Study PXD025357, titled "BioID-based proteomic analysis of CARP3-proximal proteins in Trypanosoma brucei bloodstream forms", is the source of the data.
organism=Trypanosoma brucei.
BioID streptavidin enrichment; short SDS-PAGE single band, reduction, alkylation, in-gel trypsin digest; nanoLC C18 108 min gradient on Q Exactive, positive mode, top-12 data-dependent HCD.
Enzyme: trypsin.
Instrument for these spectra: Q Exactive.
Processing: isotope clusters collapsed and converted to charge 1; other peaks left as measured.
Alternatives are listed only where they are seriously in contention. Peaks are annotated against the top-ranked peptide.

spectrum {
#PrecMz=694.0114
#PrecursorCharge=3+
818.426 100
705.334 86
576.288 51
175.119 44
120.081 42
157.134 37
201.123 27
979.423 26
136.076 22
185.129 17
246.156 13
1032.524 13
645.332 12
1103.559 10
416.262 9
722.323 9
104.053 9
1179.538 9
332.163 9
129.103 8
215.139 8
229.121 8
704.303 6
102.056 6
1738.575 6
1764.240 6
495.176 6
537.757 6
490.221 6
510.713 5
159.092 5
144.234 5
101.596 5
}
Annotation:
175.119,y1
246.156,y2
416.262,y4
576.288,y5
705.334,y6
818.426,y7
1032.524,y9
1103.559,y10
185.129,b2
157.134,a2
332.163,internal-PSF
102.056,imm(E)
104.053,imm(M)
120.081,imm(F)
Match: ALPSFATSMAADVLEC(cam)AVAR [0.90]
Modifications: carbamidomethylation on C16 | Formula: C89H146N24O29S2 | Monoisotopic mass: 2079.0129 Da | Precursor mass error: -0.3 ppm | Matched intensity: 70% | Taxon: Trypanosoma brucei